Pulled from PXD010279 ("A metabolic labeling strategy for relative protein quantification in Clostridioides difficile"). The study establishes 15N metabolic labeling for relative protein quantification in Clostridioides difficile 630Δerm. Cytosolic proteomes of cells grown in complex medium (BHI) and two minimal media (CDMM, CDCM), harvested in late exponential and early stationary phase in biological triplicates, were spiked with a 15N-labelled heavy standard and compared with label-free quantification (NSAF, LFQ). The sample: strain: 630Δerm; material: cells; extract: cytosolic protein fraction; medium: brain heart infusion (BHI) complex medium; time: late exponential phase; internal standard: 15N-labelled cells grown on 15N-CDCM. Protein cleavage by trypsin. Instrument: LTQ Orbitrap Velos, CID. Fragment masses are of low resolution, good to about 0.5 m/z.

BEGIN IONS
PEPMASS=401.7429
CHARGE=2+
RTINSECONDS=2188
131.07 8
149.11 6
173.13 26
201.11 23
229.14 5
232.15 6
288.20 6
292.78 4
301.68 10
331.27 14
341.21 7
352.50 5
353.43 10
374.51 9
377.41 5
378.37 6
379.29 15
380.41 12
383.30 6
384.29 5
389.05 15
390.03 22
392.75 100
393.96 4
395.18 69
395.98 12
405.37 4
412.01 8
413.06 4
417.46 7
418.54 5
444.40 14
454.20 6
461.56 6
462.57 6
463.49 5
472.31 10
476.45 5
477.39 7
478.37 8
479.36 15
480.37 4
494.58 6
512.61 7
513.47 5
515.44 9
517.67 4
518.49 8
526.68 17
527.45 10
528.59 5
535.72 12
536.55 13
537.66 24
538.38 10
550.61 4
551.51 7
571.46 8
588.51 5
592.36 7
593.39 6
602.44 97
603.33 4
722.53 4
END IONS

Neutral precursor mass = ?
801.471 Da, from (m/z − 1.00728) × 2.

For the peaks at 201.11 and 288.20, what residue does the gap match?
Taking the difference yields 87.09, in agreement with serine (S), residue mass 87.03.

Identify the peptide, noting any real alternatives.
SLSAIVGR
Probability correct: 99%

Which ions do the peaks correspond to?
y(2) 232.15, y(3) 331.27, y(4) 444.40, y(5) 515.44, y(6) 602.44, y(6) 2+ 301.68, b(2) 201.11, b(3) 288.20, b(5) 472.31, b(6) 571.46, b(4)-H2O 341.21, a(2) 173.13, precursor-H2O 2+ 392.75, y(6) iso1 603.33

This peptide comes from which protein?
Probable butyrate kinase (buk2, Q181W4), residues 68 to 75.